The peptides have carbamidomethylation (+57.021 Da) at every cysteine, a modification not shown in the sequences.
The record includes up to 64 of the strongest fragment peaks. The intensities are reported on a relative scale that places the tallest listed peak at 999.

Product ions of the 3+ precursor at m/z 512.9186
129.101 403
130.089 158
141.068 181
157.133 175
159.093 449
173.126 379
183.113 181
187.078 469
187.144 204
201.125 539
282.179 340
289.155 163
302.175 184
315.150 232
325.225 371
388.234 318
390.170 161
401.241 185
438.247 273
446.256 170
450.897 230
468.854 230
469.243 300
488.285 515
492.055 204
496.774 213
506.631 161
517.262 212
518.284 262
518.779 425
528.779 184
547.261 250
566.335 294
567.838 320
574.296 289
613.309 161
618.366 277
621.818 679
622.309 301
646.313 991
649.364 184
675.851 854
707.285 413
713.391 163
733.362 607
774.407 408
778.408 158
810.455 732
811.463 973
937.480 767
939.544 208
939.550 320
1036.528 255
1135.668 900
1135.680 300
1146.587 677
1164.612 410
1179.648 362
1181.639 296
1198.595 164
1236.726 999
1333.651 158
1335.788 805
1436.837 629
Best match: ADWQVYKEEVNR (0.99)
Elemental formula: C68H101N19O22
Calculated monoisotopic mass: 1535.7369 Da
Precursor mass error: -1.9 ppm
Explained intensity: 30%
Bonds covered: 8 of 11
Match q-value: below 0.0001
Precursor neutral mass: 1535.734 Da
Identified fragments: 388.23 is y3; 646.31 is y5; 774.41 is y6; 937.48 is y7; 469.24 is y7²⁺; 1036.53 is y8; 518.78 is y8²⁺; 1164.61 is y9; 675.85 is y10²⁺; 733.36 is y11²⁺; 315.15 is y5-NH3²⁺; 1146.59 is y9-H2O; 574.30 is y9-NH3²⁺; 1333.65 is y10-NH3; 159.09 is imm. W

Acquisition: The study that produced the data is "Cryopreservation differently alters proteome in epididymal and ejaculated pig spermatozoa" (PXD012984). Origin (species): Sus scrofa domesticus. Experimental condition: material: spermatozoa. Digestion enzyme: trypsin. These spectra were measured on TripleTOF 5600.